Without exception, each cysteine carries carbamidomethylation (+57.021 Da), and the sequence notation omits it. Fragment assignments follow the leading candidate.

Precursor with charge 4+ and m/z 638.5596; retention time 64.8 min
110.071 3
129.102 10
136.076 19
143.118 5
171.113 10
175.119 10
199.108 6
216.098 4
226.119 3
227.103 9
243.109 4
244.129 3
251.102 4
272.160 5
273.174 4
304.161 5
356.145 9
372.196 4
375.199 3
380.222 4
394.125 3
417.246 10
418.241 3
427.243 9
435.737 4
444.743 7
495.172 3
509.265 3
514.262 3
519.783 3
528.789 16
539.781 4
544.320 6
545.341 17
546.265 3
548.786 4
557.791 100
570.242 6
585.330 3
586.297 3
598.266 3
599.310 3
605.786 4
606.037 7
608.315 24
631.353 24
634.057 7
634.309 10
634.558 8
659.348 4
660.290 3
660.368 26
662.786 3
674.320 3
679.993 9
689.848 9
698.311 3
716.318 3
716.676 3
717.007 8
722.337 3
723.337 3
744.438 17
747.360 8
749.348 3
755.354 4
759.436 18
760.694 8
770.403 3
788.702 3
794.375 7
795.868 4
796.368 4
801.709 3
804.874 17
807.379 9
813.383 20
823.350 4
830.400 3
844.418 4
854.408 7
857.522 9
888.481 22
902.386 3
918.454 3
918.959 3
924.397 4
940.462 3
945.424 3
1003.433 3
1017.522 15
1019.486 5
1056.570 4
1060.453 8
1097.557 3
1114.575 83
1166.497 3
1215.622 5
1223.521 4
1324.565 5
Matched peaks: 136.08 -> imm(Y), 143.12 -> a2, 171.11 -> b2, 175.12 -> y1, 199.11 -> internal TP, 216.10 -> internal TN, 227.10 -> internal PE, 243.11 -> internal NQ, 244.13 -> internal DK, 272.16 -> b3, 273.17 -> y4^2, 304.16 -> y2, 356.15 -> internal PEE, 372.20 -> y9^3, 380.22 -> y6^2, 394.13 -> internal DDY, 417.25 -> y3, 435.74 -> y7-H2O^2, 444.74 -> y7^2, 495.17 -> internal DDYT, 509.27 -> y8^2, 514.26 -> b5, 545.34 -> y4, 548.79 -> y9-H2O^2, 557.79 -> y9^2, 570.24 -> internal PEEVD, 599.31 -> y10-H2O^2, 608.32 -> y10^2, 634.06 -> p-H2O^4, 634.31 -> p-NH3^4, 634.56 -> p-NH3^4 M+1, 660.29 -> b12-NH3^2, 660.37 -> y5, 679.99 -> y17^3, 689.85 -> y11^2, 698.31 -> b7-H2O, 716.32 -> b7, 747.36 -> y12^2, 759.44 -> y6, 760.69 -> y19^3, 794.38 -> y20^3, 795.87 -> y13-H2O^2, 796.37 -> y13-NH3^2, 804.87 -> y13^2, 813.38 -> y21^3, 844.42 -> b8, 854.41 -> y14^2, 888.48 -> y7, 918.45 -> y15^2, 918.96 -> y15^2 M+1, 1017.52 -> y8, 1019.49 -> y17^2, 1097.56 -> y9-NH3, 1114.58 -> y9, 1215.62 -> y10
Proposed peptide: LGTNQSDKVDDYTPEEVDKIER [99%]
Modified residues: none
Molecular formula: C107H171N29O43
Calculated monoisotopic mass: 2550.2086 Da
Mass error: +0.3 ppm
Explained intensity: 72%
Bonds covered: 19 of 21
Species: Saccharomyces cerevisiae
Measured neutral mass: 2550.209 Da
Order not shown by the fragments: N4-Q5, S6-D7

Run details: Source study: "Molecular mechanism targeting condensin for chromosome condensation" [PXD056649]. The biological material was derived from Saccharomyces cerevisiae. Crosslinking mass spectrometry of recombinant budding yeast proteins to map how the shugoshin Sgo1 binds the condensin subunit Ycg1. Full-length Sgo1 with the condensin holo-complex, and an Sgo1 fragment (350-590) with a Ycg1-Brn1 subcomplex, were crosslinked with BS3 or EDC and the crosslinked bands were digested and analysed. Sample details: material: recombinant full-length Sgo1 with condensin holo-complex; treatment: BS3 crosslinking; extract: gel band, GluC then trypsin digest. Digestion: trypsin. The instrument used was Orbitrap Fusion Lumos.